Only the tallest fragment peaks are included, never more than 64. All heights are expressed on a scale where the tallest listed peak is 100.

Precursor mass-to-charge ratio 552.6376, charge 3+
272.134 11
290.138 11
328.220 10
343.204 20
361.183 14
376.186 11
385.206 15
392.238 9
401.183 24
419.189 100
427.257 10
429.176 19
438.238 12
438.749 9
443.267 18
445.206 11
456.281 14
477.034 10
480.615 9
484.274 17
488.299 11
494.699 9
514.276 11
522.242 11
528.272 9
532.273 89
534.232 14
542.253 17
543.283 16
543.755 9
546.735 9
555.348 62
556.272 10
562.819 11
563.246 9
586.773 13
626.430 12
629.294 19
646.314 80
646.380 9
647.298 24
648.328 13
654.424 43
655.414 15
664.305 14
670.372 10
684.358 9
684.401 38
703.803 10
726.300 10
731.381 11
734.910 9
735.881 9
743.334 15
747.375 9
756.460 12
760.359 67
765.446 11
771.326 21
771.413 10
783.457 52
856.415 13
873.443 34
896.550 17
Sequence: VKDIVVELNNIEDR, 0.99
Modified residues: none; Chemical formula: C71H122N20O25; Calculated monoisotopic mass: 1654.8890 Da; Bond coverage: 9 of 13; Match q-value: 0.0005; Measured neutral mass: 1654.891 Da; Stretches of unproven order: V1-D3, E12-R14
What each peak is: 419.189 y3; 532.273 y4; 646.314 y5; 760.359 y6; 555.348 b5; 783.457 b7; 654.424 b6; 873.443 y7; 401.183 y3-H2O; 343.204 b3; 629.294 y5-NH3; 896.550 b8; 743.334 y6-NH3; 456.281 b4; 856.415 y7-NH3; 272.134 y2-H2O; 562.819 b10²⁺; 765.446 b7-H2O; 427.257 DIVV internal; 392.238 b7²⁺

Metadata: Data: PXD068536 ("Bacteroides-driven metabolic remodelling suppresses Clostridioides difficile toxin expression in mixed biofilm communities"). Biological source: Phocaeicola dorei CL02T00C15. The study asks how Bacteroides species change Clostridioides difficile toxin expression in mixed biofilms. Proteomics compares Phocaeicola (Bacteroides) dorei biofilms grown alone with biofilms co-cultured with C. difficile, three biological replicates each. The digestion used trypsin. Spectra were acquired on timsTOF Pro.